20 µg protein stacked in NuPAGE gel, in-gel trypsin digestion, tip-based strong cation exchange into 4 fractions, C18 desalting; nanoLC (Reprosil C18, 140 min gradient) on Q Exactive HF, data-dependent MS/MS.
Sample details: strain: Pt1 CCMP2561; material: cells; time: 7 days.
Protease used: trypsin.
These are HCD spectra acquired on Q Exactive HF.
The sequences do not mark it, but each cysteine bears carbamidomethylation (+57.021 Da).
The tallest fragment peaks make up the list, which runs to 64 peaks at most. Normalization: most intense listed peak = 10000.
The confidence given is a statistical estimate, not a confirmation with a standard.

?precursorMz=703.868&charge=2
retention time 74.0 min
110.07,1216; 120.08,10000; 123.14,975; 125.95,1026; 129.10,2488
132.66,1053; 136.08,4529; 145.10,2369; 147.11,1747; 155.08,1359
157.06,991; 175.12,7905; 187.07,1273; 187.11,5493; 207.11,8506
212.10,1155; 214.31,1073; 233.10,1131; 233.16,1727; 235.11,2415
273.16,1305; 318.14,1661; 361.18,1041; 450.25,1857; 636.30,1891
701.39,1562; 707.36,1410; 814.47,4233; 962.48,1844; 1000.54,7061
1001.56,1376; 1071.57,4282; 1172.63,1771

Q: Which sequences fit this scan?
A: SFTAGEINILADR
Estimated confidence: 99%

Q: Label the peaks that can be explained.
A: 120.08 imm F, 175.12 y1, 187.07 internal GE, 207.11 a2, 235.11 b2, 318.14 b3-H2O, 361.18 y3, 701.39 y6, 814.47 y7, 1000.54 y9, 1071.57 y10, 1172.63 y11

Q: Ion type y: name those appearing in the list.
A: y1, y3, y6, y7, y9, y10 and y11.

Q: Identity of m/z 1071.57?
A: The peak at m/z 1071.57 is the ion y10, which here means the last 10 residues (AGEINILADR), charge 1+.

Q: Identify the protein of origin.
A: Uncharacterized protein (PTTT1_LOCUS2005, A0A8J9S1M4), residues 646 to 658.